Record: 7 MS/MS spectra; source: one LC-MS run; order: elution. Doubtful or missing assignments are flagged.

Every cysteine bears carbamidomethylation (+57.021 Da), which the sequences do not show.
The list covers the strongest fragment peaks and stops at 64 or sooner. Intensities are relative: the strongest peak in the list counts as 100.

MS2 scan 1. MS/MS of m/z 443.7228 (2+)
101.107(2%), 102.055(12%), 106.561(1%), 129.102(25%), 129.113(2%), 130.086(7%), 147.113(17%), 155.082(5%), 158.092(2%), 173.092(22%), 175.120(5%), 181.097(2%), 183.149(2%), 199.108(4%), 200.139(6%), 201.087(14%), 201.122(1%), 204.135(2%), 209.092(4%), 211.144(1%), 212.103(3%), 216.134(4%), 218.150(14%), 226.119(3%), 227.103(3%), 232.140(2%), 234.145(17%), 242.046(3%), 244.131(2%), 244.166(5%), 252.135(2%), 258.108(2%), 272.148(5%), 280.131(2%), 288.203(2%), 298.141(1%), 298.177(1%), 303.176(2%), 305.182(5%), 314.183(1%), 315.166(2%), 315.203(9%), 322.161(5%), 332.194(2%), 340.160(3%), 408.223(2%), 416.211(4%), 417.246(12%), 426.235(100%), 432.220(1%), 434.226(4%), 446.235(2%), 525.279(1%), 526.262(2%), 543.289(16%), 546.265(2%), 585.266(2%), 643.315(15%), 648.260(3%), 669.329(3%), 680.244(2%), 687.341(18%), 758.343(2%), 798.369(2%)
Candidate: KDPNAEGR 0.90
Assignments: 175.12 -> y1, 232.14 -> y2, 432.22 -> y4, 546.27 -> y5, 643.32 -> y6, 322.16 -> y6^2, 758.34 -> y7, 244.13 -> b2, 526.26 -> b5, 158.09 -> y1-NH3, 226.12 -> b2-H2O, 227.10 -> b2-NH3, 101.11 -> a1, 216.13 -> a2, 102.06 -> imm E, 129.11 -> imm R
Further peaks fit a co-eluting peptide: AEGSPNQGK (2+), giving 147.11 -> y1, 201.09 -> b2, 204.14 -> y2, 258.11 -> b3, 332.19 -> y3, 446.24 -> y4, 543.29 -> y5, 687.34 -> y7

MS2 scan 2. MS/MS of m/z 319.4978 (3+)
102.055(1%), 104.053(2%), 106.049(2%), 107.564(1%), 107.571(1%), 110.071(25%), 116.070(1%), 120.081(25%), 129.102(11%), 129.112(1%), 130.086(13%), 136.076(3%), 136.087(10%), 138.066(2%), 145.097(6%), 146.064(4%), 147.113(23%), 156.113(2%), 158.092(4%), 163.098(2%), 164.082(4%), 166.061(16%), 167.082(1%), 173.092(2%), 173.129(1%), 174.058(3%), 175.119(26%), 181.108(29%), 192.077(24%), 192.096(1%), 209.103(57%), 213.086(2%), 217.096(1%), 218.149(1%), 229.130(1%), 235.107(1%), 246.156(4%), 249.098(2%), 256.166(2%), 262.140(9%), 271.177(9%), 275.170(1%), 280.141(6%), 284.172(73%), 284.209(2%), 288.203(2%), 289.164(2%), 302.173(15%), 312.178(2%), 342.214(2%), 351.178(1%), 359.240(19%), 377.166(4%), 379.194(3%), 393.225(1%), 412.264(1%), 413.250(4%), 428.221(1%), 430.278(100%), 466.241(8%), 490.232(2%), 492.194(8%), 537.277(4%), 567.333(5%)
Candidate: TSNEHLQK 0.55
Assignments: 147.11 -> y1, 275.17 -> y2, 428.22 -> y7^2, 129.10 -> y1-H2O, 130.09 -> y1-NH3, 102.06 -> imm E, 110.07 -> imm H

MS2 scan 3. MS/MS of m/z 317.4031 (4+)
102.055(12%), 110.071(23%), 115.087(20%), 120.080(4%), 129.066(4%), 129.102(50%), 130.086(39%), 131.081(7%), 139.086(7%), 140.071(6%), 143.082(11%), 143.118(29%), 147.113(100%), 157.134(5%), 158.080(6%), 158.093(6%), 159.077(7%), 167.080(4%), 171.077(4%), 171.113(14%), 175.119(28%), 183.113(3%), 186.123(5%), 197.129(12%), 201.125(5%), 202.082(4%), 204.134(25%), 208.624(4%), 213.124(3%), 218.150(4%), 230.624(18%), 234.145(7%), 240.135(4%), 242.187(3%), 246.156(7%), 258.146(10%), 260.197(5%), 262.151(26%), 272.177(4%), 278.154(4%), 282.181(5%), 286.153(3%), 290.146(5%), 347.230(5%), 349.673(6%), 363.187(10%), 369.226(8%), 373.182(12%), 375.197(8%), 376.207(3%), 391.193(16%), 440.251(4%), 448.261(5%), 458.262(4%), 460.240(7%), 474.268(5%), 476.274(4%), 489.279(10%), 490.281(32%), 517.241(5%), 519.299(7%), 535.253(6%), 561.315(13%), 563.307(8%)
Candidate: QLM(+15.99)HSGHPSEK 0.90
Assignments: 147.11 -> y1, 363.19 -> y3, 460.24 -> y4, 230.62 -> y4^2, 129.10 -> y1-H2O, 130.09 -> y1-NH3, 258.15 -> y2-H2O, 290.15 -> y5-H2O^2, 102.06 -> imm E, 110.07 -> imm H

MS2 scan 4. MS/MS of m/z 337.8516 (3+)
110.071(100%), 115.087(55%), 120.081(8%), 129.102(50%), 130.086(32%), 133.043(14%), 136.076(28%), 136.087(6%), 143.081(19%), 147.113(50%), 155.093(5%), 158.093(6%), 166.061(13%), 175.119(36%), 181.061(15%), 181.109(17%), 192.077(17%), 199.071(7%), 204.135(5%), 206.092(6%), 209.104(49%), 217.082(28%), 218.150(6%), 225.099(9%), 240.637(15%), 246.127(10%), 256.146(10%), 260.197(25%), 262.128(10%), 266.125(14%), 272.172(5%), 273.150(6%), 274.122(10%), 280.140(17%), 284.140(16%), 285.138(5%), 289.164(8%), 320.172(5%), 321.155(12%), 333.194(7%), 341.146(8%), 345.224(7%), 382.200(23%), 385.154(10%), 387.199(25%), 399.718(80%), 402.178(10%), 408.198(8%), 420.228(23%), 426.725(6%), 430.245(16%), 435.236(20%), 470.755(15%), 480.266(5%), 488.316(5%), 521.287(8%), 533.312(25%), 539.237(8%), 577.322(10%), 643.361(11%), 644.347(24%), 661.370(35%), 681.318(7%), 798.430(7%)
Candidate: AAAHQLCLK 0.99
Assignments: 147.11 -> y1, 260.20 -> y2, 420.23 -> y3, 533.31 -> y4, 661.37 -> y5, 798.43 -> y6, 399.72 -> y6^2, 435.24 -> y7^2, 470.76 -> y8^2, 143.08 -> b2, 129.10 -> y1-H2O, 130.09 -> y1-NH3, 644.35 -> y5-NH3, 426.73 -> y7-NH3^2, 115.09 -> a2, 181.11 -> internal AH-CO, 209.10 -> internal AH, 246.13 -> internal LC-CO, 266.13 -> internal HQ, 274.12 -> internal LC, 280.14 -> internal AAH, 402.18 -> internal QLC, 408.20 -> internal AAHQ, 539.24 -> internal HQLC, 110.07 -> imm H, 133.04 -> imm C(cam)

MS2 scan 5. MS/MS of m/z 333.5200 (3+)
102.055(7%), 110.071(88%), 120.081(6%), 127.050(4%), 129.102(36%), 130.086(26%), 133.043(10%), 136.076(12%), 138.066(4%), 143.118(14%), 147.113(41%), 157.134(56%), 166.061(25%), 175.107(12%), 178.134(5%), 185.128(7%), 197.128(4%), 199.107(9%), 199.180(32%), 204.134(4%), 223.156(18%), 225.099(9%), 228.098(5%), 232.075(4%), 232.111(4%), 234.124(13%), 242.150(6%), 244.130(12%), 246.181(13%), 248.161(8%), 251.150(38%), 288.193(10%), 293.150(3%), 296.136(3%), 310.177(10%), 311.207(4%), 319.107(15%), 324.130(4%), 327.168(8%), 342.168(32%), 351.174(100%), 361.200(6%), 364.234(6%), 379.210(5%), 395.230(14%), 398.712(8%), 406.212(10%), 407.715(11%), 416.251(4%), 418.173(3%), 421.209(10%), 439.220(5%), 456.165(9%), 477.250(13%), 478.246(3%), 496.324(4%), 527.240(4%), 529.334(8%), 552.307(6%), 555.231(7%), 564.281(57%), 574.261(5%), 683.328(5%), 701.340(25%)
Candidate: ALIHSACVK 0.99
Assignments: 147.11 -> y1, 246.18 -> y2, 406.21 -> y3, 477.25 -> y4, 564.28 -> y5, 701.34 -> y6, 351.17 -> y6^2, 407.72 -> y7^2, 185.13 -> b2, 129.10 -> y1-H2O, 130.09 -> y1-NH3, 683.33 -> y6-H2O, 342.17 -> y6-H2O^2, 398.71 -> y7-H2O^2, 157.13 -> a2, 223.16 -> internal IH-CO, 225.10 -> internal HS, 232.08 -> internal AC, 251.15 -> internal IH, 296.14 -> internal HSA, 319.11 -> internal SAC, 364.23 -> internal LIH, 418.17 -> internal SACV, 456.17 -> internal HSAC, 110.07 -> imm H, 133.04 -> imm C(cam)

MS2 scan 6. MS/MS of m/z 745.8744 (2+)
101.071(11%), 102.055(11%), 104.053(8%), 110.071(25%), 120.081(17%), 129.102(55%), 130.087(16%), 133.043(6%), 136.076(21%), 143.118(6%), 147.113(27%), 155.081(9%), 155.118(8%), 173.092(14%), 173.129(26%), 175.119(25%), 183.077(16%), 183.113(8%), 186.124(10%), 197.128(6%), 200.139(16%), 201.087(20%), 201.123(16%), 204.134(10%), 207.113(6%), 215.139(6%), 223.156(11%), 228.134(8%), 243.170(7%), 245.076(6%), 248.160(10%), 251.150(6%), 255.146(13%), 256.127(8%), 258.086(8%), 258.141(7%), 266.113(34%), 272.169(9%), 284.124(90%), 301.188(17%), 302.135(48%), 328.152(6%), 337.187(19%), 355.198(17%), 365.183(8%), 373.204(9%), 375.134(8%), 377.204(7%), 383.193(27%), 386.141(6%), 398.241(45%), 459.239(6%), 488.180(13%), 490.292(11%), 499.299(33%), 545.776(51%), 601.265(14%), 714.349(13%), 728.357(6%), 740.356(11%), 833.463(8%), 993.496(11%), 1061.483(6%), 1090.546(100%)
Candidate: EATVPCTEILTEK 0.99
Assignments: 147.11 -> y1, 377.20 -> y3, 490.29 -> y4, 833.46 -> y7, 993.50 -> y8, 1090.55 -> y9, 545.78 -> y9^2, 201.09 -> b2, 302.14 -> b3, 129.10 -> y1-H2O, 130.09 -> y1-NH3, 183.08 -> b2-H2O, 284.12 -> b3-H2O, 383.19 -> b4-H2O, 102.06 -> a1, 173.09 -> a2, 173.13 -> internal TV-CO, 183.11 -> internal TV-H2O, 197.13 -> internal VP, 201.12 -> internal TV, 215.14 -> internal LT, 488.18 -> internal PCTE, 601.27 -> internal PCTEI, 714.35 -> internal PCTEIL, 133.04 -> imm C(cam)

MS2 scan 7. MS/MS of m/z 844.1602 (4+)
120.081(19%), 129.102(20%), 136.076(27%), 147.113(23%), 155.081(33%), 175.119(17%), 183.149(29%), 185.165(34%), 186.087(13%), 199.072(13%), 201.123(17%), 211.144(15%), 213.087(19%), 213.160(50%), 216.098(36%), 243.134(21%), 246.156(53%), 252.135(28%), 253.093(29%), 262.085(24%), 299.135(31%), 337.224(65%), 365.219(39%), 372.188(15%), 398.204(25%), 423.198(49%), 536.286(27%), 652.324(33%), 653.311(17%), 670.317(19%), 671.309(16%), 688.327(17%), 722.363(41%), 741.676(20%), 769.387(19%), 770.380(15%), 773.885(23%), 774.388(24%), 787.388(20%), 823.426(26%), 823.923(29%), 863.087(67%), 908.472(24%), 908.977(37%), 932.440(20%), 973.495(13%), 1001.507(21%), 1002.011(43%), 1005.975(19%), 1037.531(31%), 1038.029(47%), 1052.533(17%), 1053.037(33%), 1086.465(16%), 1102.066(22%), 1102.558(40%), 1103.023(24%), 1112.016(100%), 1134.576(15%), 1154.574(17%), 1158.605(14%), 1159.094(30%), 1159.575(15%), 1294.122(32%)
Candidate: NTTVSGAGVPGPLPDFGLEESGHSNSTITTSSTR 0.90
Assignments: 175.12 -> y1, 652.32 -> y6, 1154.57 -> y11, 932.44 -> y18^2, 1005.98 -> y19^2, 1112.02 -> y21^2, 741.68 -> y21^3, 1294.12 -> y25^2, 863.09 -> y25^3, 216.10 -> b2, 688.33 -> b8, 787.39 -> b9, 1103.02 -> y21-H2O^2, 199.07 -> b2-NH3, 299.14 -> b3-H2O, 398.20 -> b4-H2O, 670.32 -> b8-H2O, 671.31 -> b8-NH3, 769.39 -> b9-H2O, 770.38 -> b9-NH3, 1134.58 -> b13-NH3, 186.09 -> internal GAG, 252.14 -> internal PGP, 365.22 -> internal PGPL, 120.08 -> imm F

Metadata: Species listed for the study: Homo sapiens and Mus musculus. Cleavage enzyme: trypsin. Acquired on Q Exactive with HCD.